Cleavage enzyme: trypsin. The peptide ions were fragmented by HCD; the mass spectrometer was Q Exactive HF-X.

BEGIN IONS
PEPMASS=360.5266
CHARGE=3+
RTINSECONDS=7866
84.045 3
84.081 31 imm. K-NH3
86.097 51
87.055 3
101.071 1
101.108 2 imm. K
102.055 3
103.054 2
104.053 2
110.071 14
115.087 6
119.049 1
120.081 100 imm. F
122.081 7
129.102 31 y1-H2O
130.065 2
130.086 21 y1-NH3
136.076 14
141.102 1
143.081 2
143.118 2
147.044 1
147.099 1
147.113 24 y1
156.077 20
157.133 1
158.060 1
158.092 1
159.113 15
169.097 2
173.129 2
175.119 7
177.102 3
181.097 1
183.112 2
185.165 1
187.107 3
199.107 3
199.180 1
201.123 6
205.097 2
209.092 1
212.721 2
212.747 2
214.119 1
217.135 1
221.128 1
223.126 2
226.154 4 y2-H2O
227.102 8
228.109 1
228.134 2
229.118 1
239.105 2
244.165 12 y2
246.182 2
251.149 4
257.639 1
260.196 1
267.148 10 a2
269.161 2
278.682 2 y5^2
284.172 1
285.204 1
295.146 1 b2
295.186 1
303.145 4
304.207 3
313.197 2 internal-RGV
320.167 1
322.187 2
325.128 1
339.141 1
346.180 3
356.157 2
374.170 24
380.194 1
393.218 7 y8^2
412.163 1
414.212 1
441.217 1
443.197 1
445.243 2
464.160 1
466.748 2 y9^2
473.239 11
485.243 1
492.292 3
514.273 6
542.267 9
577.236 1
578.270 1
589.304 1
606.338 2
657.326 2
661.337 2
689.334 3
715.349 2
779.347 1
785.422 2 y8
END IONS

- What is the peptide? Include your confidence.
  FFGGDRGVPK (0.99)